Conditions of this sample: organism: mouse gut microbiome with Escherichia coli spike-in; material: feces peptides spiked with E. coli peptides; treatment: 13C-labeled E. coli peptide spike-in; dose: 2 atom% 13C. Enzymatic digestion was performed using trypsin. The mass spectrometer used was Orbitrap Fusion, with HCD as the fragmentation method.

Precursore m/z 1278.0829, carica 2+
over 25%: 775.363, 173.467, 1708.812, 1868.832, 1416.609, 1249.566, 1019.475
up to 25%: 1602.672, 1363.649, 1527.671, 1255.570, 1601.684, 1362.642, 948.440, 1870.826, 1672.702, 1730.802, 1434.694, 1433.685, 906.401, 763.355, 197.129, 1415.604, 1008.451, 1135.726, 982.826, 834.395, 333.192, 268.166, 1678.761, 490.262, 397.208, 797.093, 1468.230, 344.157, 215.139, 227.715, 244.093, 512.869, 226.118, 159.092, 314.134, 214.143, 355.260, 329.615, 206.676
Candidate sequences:
  LTENGATPVAWC(+57.02)FTTMPSEEWK | 90%
Formula: C114H167N27O36S2
Precursor error: +0.2 ppm
Intensity explained: 33%
Bonds covered: 9 of 21
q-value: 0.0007
Measured neutral mass: 2554.151 Da
Order not fixed by the main ion series: L1-T2, E3-T7, P8-V9, F13-T15, P17-E20, W21-K22
Fragment matches:
| m/z | ion |
|---|---|
| 159.092 | immonium W |
| 197.129 | b2-H2O |
| 215.139 | b2 |
| 268.166 | internal-PVA |
| 314.134 | internal-PSE |
| 333.192 | y2 |
| 344.157 | internal-NGAT |
| 775.363 | y6 |
| 906.401 | y7 |
| 1255.570 | y10 |
| 1415.604 | y11 |
| 1601.684 | y12 |
| 1672.702 | y13 |
| 1868.832 | y15 |